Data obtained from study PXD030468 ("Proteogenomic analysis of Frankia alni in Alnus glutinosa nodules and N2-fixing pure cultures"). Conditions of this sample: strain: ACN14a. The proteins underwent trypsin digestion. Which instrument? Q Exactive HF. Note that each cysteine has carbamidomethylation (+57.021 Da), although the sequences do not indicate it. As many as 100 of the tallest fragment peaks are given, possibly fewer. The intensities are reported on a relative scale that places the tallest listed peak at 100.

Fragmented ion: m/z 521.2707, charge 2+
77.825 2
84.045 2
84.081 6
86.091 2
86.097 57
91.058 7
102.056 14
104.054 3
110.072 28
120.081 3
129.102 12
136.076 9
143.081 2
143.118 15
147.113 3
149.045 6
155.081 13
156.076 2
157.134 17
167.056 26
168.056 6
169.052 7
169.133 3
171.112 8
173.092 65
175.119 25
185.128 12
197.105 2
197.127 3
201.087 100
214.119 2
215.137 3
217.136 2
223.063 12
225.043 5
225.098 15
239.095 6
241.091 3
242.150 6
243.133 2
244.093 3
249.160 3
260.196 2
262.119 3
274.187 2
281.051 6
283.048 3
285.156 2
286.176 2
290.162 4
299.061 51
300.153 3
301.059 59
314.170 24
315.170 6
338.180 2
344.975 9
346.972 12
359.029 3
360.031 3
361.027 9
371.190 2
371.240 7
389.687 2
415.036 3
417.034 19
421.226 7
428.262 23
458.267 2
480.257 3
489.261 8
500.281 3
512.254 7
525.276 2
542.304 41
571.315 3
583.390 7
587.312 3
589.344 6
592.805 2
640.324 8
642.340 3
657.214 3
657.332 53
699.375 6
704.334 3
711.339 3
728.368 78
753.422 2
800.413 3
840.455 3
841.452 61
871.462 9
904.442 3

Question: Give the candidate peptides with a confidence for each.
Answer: AELADNGPVR (confident, 99%)

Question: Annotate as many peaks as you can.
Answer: 84.045 is imm(E-H2O), 86.097 is imm(L/I), 102.056 is imm(E), 155.081 is internal GP, 157.134 is internal LA-CO, 169.133 is internal PV-CO, 173.092 is a2, 175.119 is y1, 185.128 is internal LA, 197.127 is internal PV, 201.087 is b2, 215.137 is internal EL-CO, 243.133 is internal EL, 274.187 is y2, 286.176 is a3, 300.153 is internal LAD, 314.170 is b3, 371.240 is y3, 421.226 is y8++, 428.262 is y4, 525.276 is y5-NH3, 542.304 is y5, 657.332 is y6, 711.339 is y7-NH3, 728.368 is y7, 841.452 is y8

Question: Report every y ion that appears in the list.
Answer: y1, y2, y3, y4, y5, y6, y7 and y8.

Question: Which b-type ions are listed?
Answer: b2 and b3.

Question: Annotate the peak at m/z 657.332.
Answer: That peak, m/z 657.332, is y6: the last 6 residues (DNGPVR), charge 1+.

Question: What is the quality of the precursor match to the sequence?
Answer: The calculated m/z equals 521.2698; accordingly, the error equals +1.7 ppm.